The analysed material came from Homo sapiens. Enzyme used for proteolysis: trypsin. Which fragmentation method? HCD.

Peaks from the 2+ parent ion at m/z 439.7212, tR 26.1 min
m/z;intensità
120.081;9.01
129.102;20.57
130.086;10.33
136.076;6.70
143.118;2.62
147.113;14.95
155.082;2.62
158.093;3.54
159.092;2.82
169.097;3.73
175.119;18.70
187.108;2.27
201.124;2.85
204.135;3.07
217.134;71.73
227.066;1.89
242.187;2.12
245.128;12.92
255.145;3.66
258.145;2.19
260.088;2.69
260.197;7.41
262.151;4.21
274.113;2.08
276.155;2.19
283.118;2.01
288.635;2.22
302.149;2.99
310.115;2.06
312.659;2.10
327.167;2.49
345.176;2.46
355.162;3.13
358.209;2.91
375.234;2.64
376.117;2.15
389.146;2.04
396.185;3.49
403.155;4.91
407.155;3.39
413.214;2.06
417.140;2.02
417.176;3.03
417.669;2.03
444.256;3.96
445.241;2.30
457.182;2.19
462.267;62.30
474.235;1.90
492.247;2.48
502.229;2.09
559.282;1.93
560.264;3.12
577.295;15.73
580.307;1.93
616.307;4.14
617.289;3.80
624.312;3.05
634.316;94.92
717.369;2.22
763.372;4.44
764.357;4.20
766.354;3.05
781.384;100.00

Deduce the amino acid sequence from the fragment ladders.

The precursor, m/z 439.7212 with charge state 2+, has neutral mass 877.428 Da.

y series, C-terminal end first, starting from the mass of water plus a proton (19.018):
y1 175.119: +156.101 = R
y2 262.151: +87.032 = S
y3 375.234: +113.083 = L/I
y4 462.267: +87.033 = S
y5 577.295: +115.028 = maybe D
y6 634.316: +57.021 = G
y7 781.384: +147.068 = F
MH+ minus the last y ion: 97.05 = P

The b ions, taken from the N-terminus, build up from a proton (1.007):
b2 245.128: +244.121 = a gap that fits F + P, or L/I + M (order open)
b3 302.149: +57.021 = G
b4 417.176: +115.027 = maybe D
b6 617.289: +200.113 = a gap that fits L/I + S, or T + V (order open)
Beyond the last b ion, up to the whole peptide (MH+, less water): 243.14 = a gap that fits D + K, or R + S (order open)

Sequence with mass gaps: PFG[gap 115.027]SLSR. L is written for L/I.

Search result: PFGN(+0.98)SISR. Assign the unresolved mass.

Gap 115.027 -> N(+0.98) (115.027)
Peptide mass: 877.429 Da (calculated).

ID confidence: almost certain, 99%
Peak assignments:
175.119 → y1
262.151 → y2
375.234 → y3
462.267 → y4
577.295 → y5
634.316 → y6
781.384 → y7
245.128 → b2
302.149 → b3
417.176 → b4
617.289 → b6
158.093 → y1-NH3
358.209 → y3-NH3
444.256 → y4-H2O
445.241 → y4-NH3
559.282 → y5-H2O
560.264 → y5-NH3
616.307 → y6-H2O
763.372 → y7-H2O
764.357 → y7-NH3
217.134 → a2
201.124 → int(SI)
260.088 → int(GN(+0.98)S)
407.155 → int(FGN(+0.98)S)
120.081 → immonium F